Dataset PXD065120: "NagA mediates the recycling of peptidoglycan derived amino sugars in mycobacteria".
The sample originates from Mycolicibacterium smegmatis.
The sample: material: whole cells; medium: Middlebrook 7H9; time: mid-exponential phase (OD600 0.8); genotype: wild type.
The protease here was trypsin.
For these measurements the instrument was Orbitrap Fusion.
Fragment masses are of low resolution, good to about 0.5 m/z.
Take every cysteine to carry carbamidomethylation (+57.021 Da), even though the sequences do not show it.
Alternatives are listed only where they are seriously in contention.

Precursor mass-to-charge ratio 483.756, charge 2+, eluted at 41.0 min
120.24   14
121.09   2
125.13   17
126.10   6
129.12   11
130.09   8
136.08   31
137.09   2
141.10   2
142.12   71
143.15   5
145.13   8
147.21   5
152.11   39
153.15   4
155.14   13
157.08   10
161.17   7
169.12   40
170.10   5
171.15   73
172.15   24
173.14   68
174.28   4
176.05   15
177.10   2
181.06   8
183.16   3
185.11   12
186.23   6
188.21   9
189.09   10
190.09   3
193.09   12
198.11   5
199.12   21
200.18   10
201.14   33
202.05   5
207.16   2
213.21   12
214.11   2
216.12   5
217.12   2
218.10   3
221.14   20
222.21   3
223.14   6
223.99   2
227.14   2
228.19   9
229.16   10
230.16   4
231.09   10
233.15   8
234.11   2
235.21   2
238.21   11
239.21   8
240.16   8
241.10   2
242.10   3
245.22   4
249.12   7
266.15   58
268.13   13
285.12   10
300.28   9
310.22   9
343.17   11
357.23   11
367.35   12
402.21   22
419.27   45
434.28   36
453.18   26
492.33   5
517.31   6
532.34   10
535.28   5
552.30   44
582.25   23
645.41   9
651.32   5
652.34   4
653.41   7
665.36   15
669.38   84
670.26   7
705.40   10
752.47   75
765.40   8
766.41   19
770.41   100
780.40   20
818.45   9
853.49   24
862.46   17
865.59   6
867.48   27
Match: VPTSYPFR, 0.99
Elemental formula: C46H67N11O12
Monoisotopic mass: 965.4971 Da
Intensity explained: 29%
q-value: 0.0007
Measured neutral mass: 965.497 Da
What each peak is: imm. F 120.24, imm. Y 136.08, a2 169.12, a4 357.23, y3-NH3 402.21, y3 419.27, y7²⁺ 434.28, y4 582.25, b6 645.41, y5-H2O 651.32, y5 669.38, y5 iso1 670.26, y6 770.41, y7 867.48